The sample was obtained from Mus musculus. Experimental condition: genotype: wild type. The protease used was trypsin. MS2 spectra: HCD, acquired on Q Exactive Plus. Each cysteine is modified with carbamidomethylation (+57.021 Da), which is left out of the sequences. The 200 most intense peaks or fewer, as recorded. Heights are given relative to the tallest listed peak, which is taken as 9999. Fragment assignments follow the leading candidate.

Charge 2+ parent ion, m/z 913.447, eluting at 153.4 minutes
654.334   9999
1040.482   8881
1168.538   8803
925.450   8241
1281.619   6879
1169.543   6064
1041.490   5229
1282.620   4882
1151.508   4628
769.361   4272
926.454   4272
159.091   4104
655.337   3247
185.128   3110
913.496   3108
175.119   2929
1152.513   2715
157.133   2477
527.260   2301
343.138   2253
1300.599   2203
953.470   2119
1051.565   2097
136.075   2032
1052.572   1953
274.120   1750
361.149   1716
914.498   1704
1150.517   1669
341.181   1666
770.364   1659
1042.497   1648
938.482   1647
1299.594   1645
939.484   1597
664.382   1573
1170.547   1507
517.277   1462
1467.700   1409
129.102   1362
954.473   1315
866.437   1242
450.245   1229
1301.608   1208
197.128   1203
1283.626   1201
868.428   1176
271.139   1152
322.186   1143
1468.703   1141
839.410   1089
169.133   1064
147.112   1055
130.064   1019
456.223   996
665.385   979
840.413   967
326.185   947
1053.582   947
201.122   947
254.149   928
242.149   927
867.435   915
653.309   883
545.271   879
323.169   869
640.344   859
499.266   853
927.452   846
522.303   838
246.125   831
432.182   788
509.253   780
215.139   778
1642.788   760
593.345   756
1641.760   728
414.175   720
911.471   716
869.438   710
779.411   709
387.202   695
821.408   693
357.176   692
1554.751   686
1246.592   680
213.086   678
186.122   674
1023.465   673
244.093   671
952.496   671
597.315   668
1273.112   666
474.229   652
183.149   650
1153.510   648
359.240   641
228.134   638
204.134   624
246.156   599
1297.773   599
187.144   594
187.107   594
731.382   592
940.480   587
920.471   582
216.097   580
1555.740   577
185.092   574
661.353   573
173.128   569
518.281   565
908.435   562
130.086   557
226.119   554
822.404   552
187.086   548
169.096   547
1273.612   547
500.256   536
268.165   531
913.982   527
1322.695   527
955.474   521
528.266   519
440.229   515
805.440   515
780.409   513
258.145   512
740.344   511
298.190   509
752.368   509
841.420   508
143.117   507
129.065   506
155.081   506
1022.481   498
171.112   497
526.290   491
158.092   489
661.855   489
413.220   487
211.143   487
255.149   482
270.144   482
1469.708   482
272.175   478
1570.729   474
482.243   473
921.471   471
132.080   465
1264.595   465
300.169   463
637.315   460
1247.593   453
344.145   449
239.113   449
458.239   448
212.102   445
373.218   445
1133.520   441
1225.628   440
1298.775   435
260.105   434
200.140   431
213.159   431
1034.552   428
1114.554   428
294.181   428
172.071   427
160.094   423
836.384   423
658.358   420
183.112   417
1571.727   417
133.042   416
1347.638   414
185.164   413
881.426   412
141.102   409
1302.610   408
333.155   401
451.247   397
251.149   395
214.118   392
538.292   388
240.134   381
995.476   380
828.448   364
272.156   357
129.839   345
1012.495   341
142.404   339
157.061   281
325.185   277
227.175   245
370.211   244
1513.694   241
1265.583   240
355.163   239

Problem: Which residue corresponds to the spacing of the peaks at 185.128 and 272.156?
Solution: The gap equals 87.028 and corresponds to serine (S), which has a residue mass of 87.032.

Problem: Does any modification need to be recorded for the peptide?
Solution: None.

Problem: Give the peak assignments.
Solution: 175.119 [y1+], 322.186 [y2+], 450.245 [y3+], 597.315 [y4+], 654.334 [y5+], 769.361 [y6+], 868.428 [y7+], 925.450 [y8+], 1040.482 [y9+], 1168.538 [y10+], 1281.619 [y11+], 1467.700 [y12+], 1641.760 [y14+], 185.128 [b2+], 272.156 [b3+], 545.271 [b5+], 658.358 [b6+], 158.092 [y1-NH3+], 1150.517 [y10-H2O+], 1151.508 [y10-NH3+], 1264.595 [y11-NH3+], 254.149 [b3-H2O+], 341.181 [b4-H2O+], 527.260 [b5-H2O+], 640.344 [b6-H2O+], 157.133 [a2+], 517.277 [a5+], 173.128 [internal-LS-CO], 183.112 [internal-LS-H2O], 201.122 [internal-LS], 216.097 [internal-QD-CO], 242.149 [internal-LQ], 244.093 [internal-QD], 246.125 [internal-SW-CO], 272.175 [internal-WL-CO], 274.120 [internal-SW], 300.169 [internal-WL], 333.155 [internal-GFQ], 343.138 [internal-SSW-H2O], 357.176 [internal-LQD], 361.149 [internal-SSW], 387.202 [internal-SWL], 159.091 [W immonium], 160.094 [W immonium isotope], 344.145 [internal-SSW-H2O isotope], 451.247 [y3+ isotope], 518.281 [a5+ isotope], 528.266 [b5-H2O+ isotope], 655.337 [y5+ isotope], 770.364 [y6+ isotope], 869.438 [y7+ isotope], 926.454 [y8+ isotope], 927.452 [y8+ 2nd isotope], 1041.490 [y9+ isotope], 1042.497 [y9+ 2nd isotope], 1152.513 [y10-NH3+ isotope], 1153.510 [y10-NH3+ 2nd isotope], 1169.543 [y10+ isotope], 1170.547 [y10+ 2nd isotope], 1282.620 [y11+ isotope], 1283.626 [y11+ 2nd isotope], 1468.703 [y12+ isotope], 1469.708 [y12+ 2nd isotope]

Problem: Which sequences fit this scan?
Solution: ALSSWLQDGVDGFQFR [almost certain]

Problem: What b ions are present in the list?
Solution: b2, b3, b5 and b6.

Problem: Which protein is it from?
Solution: Amino acid transporter heavy chain SLC3A2 (Slc3a2, P10852), residues 227 to 242.

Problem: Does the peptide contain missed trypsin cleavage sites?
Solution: No.